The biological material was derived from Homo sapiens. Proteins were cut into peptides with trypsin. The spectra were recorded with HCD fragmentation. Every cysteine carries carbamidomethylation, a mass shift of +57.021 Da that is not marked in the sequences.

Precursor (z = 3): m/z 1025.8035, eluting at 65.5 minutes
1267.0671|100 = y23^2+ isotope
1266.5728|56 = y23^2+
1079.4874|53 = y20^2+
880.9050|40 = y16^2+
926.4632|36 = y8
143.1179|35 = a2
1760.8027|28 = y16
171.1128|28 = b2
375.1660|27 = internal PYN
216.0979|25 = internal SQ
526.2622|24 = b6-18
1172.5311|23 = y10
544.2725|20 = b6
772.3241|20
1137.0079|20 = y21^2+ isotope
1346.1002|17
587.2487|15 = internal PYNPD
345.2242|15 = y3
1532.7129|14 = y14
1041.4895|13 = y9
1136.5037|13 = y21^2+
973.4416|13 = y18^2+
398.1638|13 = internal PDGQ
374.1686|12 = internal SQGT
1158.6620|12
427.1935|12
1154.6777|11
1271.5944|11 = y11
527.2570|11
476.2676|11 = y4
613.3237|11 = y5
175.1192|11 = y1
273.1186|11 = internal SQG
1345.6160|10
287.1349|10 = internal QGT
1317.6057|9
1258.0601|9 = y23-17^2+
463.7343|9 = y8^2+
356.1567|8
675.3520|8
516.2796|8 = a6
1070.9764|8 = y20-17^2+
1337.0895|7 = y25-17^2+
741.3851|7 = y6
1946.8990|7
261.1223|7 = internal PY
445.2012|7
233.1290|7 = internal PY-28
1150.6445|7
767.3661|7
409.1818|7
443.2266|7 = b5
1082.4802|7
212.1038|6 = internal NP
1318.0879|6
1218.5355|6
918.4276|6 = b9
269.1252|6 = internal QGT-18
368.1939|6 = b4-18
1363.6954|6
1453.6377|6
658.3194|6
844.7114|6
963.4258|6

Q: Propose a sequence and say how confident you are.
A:
1. AVSQGTPYNPDGQPMGGFVMDGQQHMGIR 99%

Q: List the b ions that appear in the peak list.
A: b2, b5, b6 and b9.